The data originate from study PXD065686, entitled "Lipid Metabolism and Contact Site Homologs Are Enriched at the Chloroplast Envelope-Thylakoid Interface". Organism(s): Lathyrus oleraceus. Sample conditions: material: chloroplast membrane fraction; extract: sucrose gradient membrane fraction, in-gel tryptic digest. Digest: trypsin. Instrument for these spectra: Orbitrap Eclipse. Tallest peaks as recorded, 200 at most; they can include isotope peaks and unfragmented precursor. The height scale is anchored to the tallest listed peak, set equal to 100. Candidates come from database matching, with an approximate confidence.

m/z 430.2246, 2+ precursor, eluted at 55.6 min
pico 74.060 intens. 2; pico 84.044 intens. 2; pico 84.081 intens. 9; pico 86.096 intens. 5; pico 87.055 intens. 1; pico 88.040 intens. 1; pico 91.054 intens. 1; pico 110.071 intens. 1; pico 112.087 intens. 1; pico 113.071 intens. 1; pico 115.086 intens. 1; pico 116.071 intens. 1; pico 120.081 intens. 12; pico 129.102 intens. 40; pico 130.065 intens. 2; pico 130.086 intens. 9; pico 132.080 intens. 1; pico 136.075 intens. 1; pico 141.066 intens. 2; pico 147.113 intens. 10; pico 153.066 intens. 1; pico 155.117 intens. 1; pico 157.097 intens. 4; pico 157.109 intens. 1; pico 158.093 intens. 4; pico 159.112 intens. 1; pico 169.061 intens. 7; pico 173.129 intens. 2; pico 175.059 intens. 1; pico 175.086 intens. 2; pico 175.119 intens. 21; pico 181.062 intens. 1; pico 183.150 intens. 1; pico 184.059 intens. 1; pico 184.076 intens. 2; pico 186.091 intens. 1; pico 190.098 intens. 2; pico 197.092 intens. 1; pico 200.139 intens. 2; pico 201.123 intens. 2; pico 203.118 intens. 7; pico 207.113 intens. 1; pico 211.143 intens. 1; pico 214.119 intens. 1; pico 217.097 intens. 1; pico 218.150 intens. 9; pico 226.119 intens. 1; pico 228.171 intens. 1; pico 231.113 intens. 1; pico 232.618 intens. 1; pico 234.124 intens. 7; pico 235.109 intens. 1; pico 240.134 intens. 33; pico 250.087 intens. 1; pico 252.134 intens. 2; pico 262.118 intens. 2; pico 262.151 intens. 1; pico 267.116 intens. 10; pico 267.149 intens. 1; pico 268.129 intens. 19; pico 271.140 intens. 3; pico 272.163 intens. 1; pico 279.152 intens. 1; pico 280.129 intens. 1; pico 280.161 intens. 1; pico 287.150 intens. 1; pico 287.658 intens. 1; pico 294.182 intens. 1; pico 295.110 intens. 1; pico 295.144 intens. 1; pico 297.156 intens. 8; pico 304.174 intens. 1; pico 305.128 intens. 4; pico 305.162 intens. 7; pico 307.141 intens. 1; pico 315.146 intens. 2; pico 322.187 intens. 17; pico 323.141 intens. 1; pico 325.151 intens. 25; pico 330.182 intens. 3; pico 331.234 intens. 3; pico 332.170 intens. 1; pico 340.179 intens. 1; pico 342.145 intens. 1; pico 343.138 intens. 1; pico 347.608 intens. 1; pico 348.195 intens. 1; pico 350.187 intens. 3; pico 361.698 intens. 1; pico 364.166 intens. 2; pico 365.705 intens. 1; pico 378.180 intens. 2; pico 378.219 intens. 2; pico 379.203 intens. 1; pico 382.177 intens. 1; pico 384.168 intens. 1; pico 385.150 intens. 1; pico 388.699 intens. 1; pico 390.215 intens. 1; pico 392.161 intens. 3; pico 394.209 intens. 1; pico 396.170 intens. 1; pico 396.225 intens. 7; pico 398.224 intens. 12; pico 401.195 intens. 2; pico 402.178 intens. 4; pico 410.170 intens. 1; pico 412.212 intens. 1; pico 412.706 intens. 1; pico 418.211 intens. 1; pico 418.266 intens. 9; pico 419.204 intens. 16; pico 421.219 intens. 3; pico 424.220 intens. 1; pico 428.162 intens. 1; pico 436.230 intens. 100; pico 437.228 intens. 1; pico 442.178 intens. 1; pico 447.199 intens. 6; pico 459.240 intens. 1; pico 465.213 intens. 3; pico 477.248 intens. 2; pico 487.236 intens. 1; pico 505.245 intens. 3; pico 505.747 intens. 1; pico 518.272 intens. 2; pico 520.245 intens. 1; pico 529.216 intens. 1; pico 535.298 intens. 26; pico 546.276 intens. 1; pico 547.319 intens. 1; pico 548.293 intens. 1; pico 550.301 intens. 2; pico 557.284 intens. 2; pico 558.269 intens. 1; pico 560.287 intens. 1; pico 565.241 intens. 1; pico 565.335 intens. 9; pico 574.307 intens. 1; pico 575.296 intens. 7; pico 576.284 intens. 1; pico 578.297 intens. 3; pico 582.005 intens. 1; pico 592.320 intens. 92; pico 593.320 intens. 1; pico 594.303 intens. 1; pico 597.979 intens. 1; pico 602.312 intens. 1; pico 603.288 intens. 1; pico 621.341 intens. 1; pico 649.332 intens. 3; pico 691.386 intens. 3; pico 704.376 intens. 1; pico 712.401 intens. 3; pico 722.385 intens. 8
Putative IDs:
#1 [Gln->pyro-Glu]-QGVGVNFR, probability 0.99
Chemical formula: C38H58N12O11 | Calculated monoisotopic mass: 858.4348 Da | Precursor mass error: -0.2 ppm | Matched intensity: 67% | Cleavages seen: 6 of 7 | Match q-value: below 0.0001 | Protein: Photosystem I reaction center subunit II, chloroplastic (KIW84_046436, A0A9D4XR09) | Residues: 178-185 | Protein's organism: Pisum sativum | Precursor neutral mass: 858.435 Da | Stretches of unproven order: Q1-G2
Ions assigned: a1 84.04, immonium N 87.06, immonium R-NH3 112.09, immonium F 120.08, internal GV-CO 129.10, a2 141.07, internal GV 157.10, y1-H2O 157.11, y1-NH3 158.09, b2 169.06, y1 175.12, internal VN 214.12, internal NF-CO 234.12, a3 240.13, internal NF 262.12, b3 268.13, internal GVN 271.14, a4 297.16, y2-H2O 304.17, y2-NH3 305.16, b4-H2O 307.14, y2 322.19, b4 325.15, a5 396.23, internal GVNF 418.21, y3-NH3 419.20, prec-H2O^2 421.22, b5 424.22, y3 436.23, y4-NH3 518.27, y4 535.30, y5-NH3 575.30, y5 592.32, y5 isotope 593.32, y6 691.39